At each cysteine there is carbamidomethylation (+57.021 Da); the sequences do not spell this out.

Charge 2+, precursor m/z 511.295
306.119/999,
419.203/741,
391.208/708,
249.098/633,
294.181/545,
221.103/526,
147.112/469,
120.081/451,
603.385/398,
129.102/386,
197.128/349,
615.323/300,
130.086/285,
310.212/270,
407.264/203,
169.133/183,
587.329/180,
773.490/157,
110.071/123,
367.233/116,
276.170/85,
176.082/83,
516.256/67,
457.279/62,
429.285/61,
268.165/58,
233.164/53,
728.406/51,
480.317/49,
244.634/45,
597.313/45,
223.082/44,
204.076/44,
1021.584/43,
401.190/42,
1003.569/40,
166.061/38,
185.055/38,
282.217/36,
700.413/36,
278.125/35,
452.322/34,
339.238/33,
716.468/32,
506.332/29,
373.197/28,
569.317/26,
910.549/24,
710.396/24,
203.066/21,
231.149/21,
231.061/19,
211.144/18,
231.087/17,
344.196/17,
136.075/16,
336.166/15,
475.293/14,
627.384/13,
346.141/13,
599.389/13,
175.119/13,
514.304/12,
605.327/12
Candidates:
  [Gln->pyro-Glu]-QHGLPVIFK 99%
PTMs: cyclisation to pyroglutamate on the N-terminus; Molecular formula: C50H76N12O11; Explained intensity: 91%; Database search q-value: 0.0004; Observed mass: 1020.575 Da
Peak assignments:
- Imm-H, 110.071
- Imm-F, 120.081
- y1-H2O, 129.102
- y1-NH3, 130.086
- y1, 147.112
- PV-CO internal, 169.133
- PV internal, 197.128
- LP internal, 211.144
- a2, 221.103
- b2-H2O, 231.087
- b2, 249.098
- GLP internal, 268.165
- y2-H2O, 276.170
- a3, 278.125
- y2, 294.181
- b3, 306.119
- LPV internal, 310.212
- GLPV internal, 367.233
- a4, 391.208
- b4-H2O, 401.190
- y3, 407.264
- b4, 419.203
- PVIF internal, 457.279
- y4, 506.332
- b5, 516.256
- a6, 587.329
- b6-H2O, 597.313
- y5, 603.385
- b6, 615.323
- a7, 700.413
- b7-H2O, 710.396
- y6, 716.468
- b7, 728.406
- y7, 773.490
- y8, 910.549
- parent, 1021.584

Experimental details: The study covers Spodoptera frugiperda and Trichoplusia ni. Experimental condition: strain: Sf21; material: cells; extract: tryptic peptides, high pH reversed-phase prefractionated; method: MaxQuant Andromeda peak list, HCD FTMS. The protein sample was treated with trypsin for digestion. Note that fragments of known charge are reported as if singly charged.